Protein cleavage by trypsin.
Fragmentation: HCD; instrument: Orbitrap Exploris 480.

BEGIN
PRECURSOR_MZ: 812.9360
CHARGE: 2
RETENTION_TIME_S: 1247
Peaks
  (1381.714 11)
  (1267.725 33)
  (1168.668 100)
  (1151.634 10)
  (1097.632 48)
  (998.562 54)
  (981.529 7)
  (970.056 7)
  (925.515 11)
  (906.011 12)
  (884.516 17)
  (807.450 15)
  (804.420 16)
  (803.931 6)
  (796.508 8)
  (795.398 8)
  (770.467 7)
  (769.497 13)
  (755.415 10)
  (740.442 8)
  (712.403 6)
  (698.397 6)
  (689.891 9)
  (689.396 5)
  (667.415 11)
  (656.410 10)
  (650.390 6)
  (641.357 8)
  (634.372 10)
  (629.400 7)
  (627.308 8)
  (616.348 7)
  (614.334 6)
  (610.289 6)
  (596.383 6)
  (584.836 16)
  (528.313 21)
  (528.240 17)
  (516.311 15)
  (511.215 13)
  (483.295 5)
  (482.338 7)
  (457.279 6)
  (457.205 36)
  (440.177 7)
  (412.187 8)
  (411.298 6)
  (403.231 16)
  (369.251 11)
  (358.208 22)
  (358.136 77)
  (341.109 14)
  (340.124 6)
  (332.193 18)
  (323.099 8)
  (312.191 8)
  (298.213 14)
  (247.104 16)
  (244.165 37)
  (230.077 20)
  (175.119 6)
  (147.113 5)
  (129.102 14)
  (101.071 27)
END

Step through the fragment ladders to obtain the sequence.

Precursor record: m/z 812.9360 | charge 2+ | neutral mass 1623.857 Da.

y-ion series, C-terminus onward, starting at 19.018 (water plus a proton):
y1 147.113: +128.095 = K
y2 244.165: +97.052 = P
y3 358.208: +114.043 = N
y4 457.279: +99.071 = V
y5 528.313: +71.034 = A
y6 656.410: +128.097 = K
y7 769.497: +113.087 = L/I
y8 884.516: +115.019 = D
y9 998.562: +114.046 = N
y10 1097.632: +99.070 = V
y11 1168.668: +71.036 = A
y12 1267.725: +99.057 = V
From the last y ion to the whole peptide (MH+): 357.14 = a gap (residues unknown)

From the N-terminus, the b series, with one proton (1.007) as its origin:
b2 230.077: +229.070 = a gap that may be D + N (this step gives no order)
b3 358.136: +128.059 = Q
b4 457.205: +99.069 = V
b5 528.240: +71.035 = A
b6 627.308: +99.068 = V
b 1381.714: +754.406 = a gap (residues unknown)
Mass difference, last b ion to MH+ minus H2O: 225.14 = a gap that may be K + P (this step gives no order)

Together the steps give [229.070 Da]QVAVNDLKAVNPK, with each open stretch written as its mass. Mass does not tell L from I, so L stands for either.

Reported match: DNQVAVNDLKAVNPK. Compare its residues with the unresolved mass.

229.070 = DN (calculated 229.070)
Whole peptide: calculated 1623.858 Da, measured 1623.857.

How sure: 0.99
Fragment assignments:
y11	1168.668
b3	358.136
y9	998.562
y10	1097.632
y2	244.165
b4	457.205
y12	1267.725
imm Q	101.071
y3	358.208
y5	528.313
b2	230.077
y8	884.516
b5	528.240
prec-NH3 2+	804.420
y11 2+	584.836
y1-H2O	129.102
b3-NH3	341.109
y7	769.497
b5-NH3	511.215
b13	1381.714
y14 2+	755.415
y12 2+	634.372
y6	656.410
y11-NH3	1151.634
y13-NH3 2+	689.891
b6	627.308
y9-NH3	981.529
b4-NH3	440.177
prec-H2O 2+	803.931
b3-H2O	340.124
b6-NH3	610.289
y4	457.279
y13 2+	698.397
y13-H2O 2+	689.396
y1	147.113